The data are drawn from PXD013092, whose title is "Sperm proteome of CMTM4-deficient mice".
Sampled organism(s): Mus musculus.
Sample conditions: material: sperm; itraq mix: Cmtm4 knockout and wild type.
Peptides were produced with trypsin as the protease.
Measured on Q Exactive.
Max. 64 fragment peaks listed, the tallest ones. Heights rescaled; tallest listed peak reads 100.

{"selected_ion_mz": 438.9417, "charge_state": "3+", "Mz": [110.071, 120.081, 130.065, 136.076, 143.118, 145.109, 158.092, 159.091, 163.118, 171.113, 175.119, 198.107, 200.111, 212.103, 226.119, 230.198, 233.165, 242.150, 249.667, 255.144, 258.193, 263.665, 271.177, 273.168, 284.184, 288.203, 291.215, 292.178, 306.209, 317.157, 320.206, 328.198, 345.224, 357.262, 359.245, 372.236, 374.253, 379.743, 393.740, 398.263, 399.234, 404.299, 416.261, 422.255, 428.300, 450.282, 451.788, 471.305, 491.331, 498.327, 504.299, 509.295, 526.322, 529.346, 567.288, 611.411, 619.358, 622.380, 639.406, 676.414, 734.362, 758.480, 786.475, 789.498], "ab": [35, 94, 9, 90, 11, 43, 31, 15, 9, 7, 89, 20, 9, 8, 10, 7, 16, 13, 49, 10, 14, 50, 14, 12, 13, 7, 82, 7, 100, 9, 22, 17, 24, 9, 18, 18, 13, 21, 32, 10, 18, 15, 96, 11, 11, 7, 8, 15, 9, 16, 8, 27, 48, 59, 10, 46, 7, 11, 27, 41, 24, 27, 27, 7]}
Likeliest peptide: (+144.10)-RPQIFIAGLR
Confidence in the match: 99%
Mods: an iTRAQ 4-plex tag on the N-terminus
Molecular formula: C58[13C]3H103N18[15N]O13
Explained intensity: 57%
Cleavages seen: 8 of 9
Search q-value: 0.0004
Protein match: Cilia- and flagella-associated protein 206 (Cfap206, Q6PE87)
Location: 592-601
Species: Mus musculus
Measured neutral mass: 1313.803 Da
Termini: one end was not made by the enzyme
Order not fixed by the main ion series: R1-P2
Fragment annotation: y1 = 175.119, y2 = 288.203, y3 = 345.224, y4 = 416.261, y5 = 529.346, y6 = 676.414, y7 = 789.498, b2 = 398.263, b3 = 526.322, b3²⁺ = 263.665, b4 = 639.406, b4²⁺ = 320.206, b5 = 786.475, b5²⁺ = 393.740, b6²⁺ = 450.282, y1-NH3 = 158.092, y2-NH3 = 271.177, y3-NH3 = 328.198, y4-NH3 = 399.234, b3-NH3 = 509.295, b4-NH3 = 622.380, a3 = 498.327, a4 = 611.411, a5 = 758.480, internal-GL-CO = 143.118, internal-GL = 171.113, internal-PQ = 226.119, internal-QI = 242.150, immonium F = 120.081, tag ion = 145.109